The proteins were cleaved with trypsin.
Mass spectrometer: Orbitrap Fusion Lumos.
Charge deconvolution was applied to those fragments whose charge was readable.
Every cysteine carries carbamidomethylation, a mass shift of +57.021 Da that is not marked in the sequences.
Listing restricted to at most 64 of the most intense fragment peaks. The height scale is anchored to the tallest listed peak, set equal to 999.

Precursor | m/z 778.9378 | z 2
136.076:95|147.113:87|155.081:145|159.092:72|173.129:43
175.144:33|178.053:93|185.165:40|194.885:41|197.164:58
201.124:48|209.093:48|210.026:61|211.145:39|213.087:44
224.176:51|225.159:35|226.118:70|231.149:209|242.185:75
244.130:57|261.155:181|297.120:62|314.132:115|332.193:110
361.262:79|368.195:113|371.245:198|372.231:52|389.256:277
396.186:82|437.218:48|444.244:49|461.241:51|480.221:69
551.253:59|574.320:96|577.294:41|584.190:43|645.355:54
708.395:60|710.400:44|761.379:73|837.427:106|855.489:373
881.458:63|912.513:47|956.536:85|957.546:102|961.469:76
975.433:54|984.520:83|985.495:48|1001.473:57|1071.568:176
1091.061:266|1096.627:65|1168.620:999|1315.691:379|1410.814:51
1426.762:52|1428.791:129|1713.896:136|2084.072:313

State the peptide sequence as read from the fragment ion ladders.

The precursor appears at m/z 778.9378 with charge 2+; its neutral mass is 1555.861 Da.

y series (read from the C-terminus; start 19.018, water plus a proton):
y1 147.113: +128.095 = K
y2 261.155: +114.042 = N
y3 332.193: +71.038 = A
y4 461.241: +129.048 = E
y5 574.320: +113.079 = L/I
y6 645.355: +71.035 = A
y8 855.489: +210.134 = a gap that fits L/I + P (order open)
y9 956.536: +101.047 = T
y10 1071.568: +115.032 = D
y11 1168.620: +97.052 = P
y12 1315.691: +147.071 = F
y13 1428.791: +113.100 = L/I
From the last y ion up to MH+: 128.08 = K

b-ion series, N-terminus onward, starting at 1.007 (a proton):
b2 242.185: +241.178 = a gap that fits K + L/I (order open)
b3 389.256: +147.071 = F
b? 912.513: +523.257 = a gap that this step does not resolve
b? 1096.627: +184.114 = a gap that fits A + L/I (order open)

These singly charged ions give only part of the sequence: KLFPDT(210.134 Da)ALEANK. Read L as L or I.

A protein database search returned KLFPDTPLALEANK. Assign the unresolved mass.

210.134 = PL (calculated 210.137)
Calculated mass 1555.861 Da; observed 1555.861 Da.

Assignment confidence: 0.99
Peak assignments:
- y(11), 1168.620
- y(12), 1315.691
- y(8), 855.489
- b(3), 389.256
- b(3)-H2O, 371.245
- y(2), 261.155
- y(10), 1071.568
- y(13), 1428.791
- PDT internal, 314.132
- y(3), 332.193
- y(9) isotope, 957.546
- y(5), 574.320
- y(1), 147.113
- y(9), 956.536
- a(3), 361.262
- b(2), 242.185
- b(10), 1096.627
- y(2)-NH3, 244.130
- y(6), 645.355
- b(3)-NH3, 372.231
- y(4), 461.241
- b(2)-H2O, 224.176
- b(8), 912.513
- PD internal, 213.087
- PL internal, 211.145
- b(2)-NH3, 225.159